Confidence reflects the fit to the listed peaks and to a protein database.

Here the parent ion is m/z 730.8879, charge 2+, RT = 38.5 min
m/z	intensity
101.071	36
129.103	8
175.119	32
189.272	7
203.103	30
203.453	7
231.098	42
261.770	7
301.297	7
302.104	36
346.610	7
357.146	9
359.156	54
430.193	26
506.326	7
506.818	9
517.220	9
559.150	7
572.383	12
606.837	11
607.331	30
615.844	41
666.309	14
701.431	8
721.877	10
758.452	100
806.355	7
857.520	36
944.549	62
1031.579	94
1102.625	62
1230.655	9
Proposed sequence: TEQASSVGEVVAKR 99%
PTMs: none
Molecular formula: C60H105N19O23
Mass error: -1.2 ppm
Share of listed intensity explained: 83%
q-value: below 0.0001
Protein: Large ribosomal subunit protein uL18 (rplR, A0A3Q8C8J4)
Position in protein: 69-82
Protein's organism: Liquorilactobacillus hordei
Fragment ions: 101.07 = Imm-Q, 175.12 = y1, 203.10 = a2, 231.10 = b2, 359.16 = b3, 430.19 = b4, 517.22 = b5, 572.38 = y5, 606.84 = y12-18^2+, 607.33 = y12-17^2+, 615.84 = y12^2+, 701.43 = y6, 721.88 = prec-18^2+, 758.45 = y7, 857.52 = y8, 944.55 = y9, 1031.58 = y10, 1102.63 = y11

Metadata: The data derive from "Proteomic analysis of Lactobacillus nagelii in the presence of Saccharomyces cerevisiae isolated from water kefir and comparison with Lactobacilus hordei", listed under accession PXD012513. Experimental condition: organism: Liquorilactobacillus hordei; strain: TMW 1.1822; material: whole culture cells; treatment: none (single culture); time: 10 hour; medium: water kefir medium. Digested with trypsin. Instrument and fragmentation method: Q Exactive HF, HCD.